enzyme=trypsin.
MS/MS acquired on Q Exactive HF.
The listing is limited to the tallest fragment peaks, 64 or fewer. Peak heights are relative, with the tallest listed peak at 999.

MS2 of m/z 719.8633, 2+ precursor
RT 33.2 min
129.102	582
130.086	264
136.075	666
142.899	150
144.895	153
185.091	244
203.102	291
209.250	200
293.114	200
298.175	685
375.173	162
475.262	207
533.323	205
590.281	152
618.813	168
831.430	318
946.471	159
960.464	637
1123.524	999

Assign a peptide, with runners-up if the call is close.
TTIYEIQDDRGK
How sure: 99%

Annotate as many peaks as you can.
475.262: y4, 590.281: y5, 831.430: y7, 960.464: y8, 1123.524: y9, 618.813: y10²⁺, 203.102: b2, 129.102: y1-H2O, 130.086: y1-NH3, 185.091: b2-H2O, 298.175: b3-H2O, 293.114: int YE, 136.075: immonium Y

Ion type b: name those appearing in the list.
b2.